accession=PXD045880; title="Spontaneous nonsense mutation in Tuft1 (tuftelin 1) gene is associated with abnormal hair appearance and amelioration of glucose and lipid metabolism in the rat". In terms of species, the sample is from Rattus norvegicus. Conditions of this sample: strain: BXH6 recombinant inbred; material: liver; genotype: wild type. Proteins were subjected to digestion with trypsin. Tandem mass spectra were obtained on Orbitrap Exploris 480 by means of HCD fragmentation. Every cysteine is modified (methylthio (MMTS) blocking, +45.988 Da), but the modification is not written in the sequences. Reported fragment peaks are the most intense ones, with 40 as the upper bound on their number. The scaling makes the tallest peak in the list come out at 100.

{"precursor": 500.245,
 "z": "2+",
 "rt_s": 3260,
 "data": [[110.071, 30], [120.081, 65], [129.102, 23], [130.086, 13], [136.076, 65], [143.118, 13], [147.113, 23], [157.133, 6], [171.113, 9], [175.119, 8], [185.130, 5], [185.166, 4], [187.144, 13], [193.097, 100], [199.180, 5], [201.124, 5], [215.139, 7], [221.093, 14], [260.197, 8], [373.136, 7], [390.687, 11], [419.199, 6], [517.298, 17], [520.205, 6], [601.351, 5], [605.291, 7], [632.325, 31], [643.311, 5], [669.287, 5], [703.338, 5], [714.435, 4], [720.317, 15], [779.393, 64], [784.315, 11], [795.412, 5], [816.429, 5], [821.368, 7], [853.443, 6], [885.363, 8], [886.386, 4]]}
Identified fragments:
147.11	y1
260.20	y2
517.30	y4
632.33	y5
779.39	y6
221.09	b2
129.10	y1-18
130.09	y1-17
193.10	a2
373.14	int DEQ
520.21	int FDEQ
120.08	F immonium
136.08	Y immonium
Sequence: GYFDEQLK
Match probability: 99%
Modifications: none
Molecular formula: C46H66N10O15
Theoretical neutral mass: 998.4709 Da
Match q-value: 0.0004
Precursor neutral mass: 998.475 Da
Order taken from the database: G1-Y2, E5-Q6